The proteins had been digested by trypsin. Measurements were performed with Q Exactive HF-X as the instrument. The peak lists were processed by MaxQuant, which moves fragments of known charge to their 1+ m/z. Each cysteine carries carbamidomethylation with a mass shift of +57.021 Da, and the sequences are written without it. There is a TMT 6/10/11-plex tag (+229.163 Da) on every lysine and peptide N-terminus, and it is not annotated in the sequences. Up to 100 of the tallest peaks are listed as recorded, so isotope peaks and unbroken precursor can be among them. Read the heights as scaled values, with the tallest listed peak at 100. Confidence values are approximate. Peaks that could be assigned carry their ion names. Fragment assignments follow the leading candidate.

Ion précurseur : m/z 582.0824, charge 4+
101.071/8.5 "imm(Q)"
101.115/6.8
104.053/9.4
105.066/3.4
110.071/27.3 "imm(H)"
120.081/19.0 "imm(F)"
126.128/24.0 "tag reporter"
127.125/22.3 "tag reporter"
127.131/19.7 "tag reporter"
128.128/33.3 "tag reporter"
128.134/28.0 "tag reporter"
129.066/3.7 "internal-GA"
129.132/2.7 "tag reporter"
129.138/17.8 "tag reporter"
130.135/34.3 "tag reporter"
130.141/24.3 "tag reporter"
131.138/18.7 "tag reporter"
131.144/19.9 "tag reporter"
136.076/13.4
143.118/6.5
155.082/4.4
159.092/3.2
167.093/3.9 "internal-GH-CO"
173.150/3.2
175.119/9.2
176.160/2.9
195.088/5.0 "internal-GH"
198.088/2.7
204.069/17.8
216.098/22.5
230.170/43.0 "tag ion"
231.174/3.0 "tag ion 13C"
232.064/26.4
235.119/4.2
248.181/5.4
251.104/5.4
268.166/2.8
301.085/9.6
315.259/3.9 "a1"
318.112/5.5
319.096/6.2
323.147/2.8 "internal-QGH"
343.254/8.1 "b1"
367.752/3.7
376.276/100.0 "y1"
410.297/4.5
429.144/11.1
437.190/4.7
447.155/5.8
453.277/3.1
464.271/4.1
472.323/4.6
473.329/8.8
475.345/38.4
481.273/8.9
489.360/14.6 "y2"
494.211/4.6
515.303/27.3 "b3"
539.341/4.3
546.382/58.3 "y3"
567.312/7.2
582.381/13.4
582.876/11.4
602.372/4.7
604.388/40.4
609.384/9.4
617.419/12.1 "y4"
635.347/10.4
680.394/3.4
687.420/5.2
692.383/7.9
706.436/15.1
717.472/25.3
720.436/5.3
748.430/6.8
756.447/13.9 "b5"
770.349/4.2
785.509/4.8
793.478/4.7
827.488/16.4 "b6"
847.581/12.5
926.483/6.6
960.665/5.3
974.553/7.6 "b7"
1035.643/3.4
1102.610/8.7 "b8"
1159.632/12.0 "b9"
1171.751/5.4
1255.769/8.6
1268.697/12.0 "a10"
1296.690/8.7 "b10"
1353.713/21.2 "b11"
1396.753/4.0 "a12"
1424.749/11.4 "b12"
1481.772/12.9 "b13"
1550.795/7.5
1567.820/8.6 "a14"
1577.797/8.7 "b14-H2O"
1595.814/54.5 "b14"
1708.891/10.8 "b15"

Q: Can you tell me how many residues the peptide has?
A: 19 residues in total.

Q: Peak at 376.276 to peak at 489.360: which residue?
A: The observed gap, 113.084, agrees with the residue mass of leucine or isoleucine (L/I), 113.084.

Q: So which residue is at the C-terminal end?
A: K = lysine.

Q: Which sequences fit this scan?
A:
* IGDLQAFQGHGAGNLAGLK	99%

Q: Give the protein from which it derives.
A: Amino acid transporter heavy chain SLC3A2 (SLC3A2, P08195), residues 227 to 245.